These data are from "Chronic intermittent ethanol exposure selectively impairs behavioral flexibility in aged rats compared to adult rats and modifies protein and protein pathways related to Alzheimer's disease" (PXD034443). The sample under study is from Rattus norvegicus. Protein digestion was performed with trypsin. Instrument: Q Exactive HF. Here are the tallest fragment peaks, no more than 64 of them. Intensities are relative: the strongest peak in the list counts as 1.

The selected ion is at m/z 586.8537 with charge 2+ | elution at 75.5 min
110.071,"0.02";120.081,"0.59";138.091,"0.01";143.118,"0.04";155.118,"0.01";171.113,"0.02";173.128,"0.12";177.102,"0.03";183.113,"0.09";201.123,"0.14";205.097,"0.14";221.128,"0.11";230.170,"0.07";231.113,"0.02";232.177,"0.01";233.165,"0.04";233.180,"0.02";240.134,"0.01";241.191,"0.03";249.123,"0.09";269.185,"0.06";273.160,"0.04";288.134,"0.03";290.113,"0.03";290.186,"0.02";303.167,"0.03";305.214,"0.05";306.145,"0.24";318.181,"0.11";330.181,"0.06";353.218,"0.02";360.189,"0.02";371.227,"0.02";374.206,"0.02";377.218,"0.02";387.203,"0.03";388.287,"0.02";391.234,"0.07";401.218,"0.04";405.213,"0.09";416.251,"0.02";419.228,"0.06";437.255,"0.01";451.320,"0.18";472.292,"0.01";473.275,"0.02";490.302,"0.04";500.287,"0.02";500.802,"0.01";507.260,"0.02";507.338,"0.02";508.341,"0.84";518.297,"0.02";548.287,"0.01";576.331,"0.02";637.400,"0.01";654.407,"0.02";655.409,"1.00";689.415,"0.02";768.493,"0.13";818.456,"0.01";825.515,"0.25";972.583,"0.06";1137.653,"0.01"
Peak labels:
120.081: imm. F
143.118: internal GL-CO
171.113: internal GL
173.128: a2
177.102: internal FG-CO
183.113: b2-H2O
201.123: b2
205.097: internal FG
221.128: internal TF-CO
231.113: internal TF-H2O
249.123: internal TF
288.134: internal TFG-H2O
305.214: cleaved tag
306.145: internal TFG
318.181: internal FGL
330.181: b3-H2O
377.218: a4
387.203: b4-H2O
405.213: b4
419.228: internal TFGL
451.320: y1
490.302: a5
500.287: b5-H2O
508.341: y2
518.297: b5
637.400: y3-H2O
655.409: y3
768.493: y4
825.515: y5
972.583: y6
Call: VTFGLFGK[TMTpro] [99%]
Modifications: a TMTpro tag on K8
Calculated monoisotopic mass: 1171.6926 Da
Precursor mass error: +0.2 ppm
Bonds covered: 6 of 7
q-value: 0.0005
Organism: Rattus norvegicus
Precursor neutral mass: 1171.693 Da